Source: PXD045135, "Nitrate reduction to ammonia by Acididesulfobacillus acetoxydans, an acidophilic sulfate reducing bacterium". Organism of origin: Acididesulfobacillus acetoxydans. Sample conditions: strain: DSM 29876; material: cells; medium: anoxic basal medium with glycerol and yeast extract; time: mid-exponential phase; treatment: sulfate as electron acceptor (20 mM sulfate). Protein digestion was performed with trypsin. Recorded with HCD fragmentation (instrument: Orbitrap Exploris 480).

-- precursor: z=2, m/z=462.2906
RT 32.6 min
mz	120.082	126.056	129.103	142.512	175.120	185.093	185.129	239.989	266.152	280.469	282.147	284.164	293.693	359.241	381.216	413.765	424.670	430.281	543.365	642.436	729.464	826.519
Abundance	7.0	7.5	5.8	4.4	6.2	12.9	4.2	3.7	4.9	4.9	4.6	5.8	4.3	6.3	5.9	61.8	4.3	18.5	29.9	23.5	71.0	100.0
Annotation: 175.12 = y1 +R; 359.24 = y3 +IA; 430.28 = y4 +A; 543.37 = y5 +L; 642.44 = y6 +V; 729.46 = y7 +S; 826.52 = y8 +P; 413.77 = y8++; 282.15 = b3 +PPS; 381.22 = b4 +V; 185.09 = internal-PS; 185.13 = internal-LA; 266.15 = internal-PSV-H2O; 284.16 = internal-PSV
Hits:
#1 PPSVLAIAR | 0.99
PTMs: none; Molecular formula: C42H74N12O11; Precursor mass error: +7.2 ppm; Explained intensity: 89%; Backbone bonds with an ion: 7 of 8; Source protein: D-3-phosphoglycerate dehydrogenase (DEACI_0272, A0A8S0XAA9); Location: 47-55; Taxon: Acididesulfobacillus acetoxydans; Observed mass: 922.567 Da; Cleavage: one end was not made by the enzyme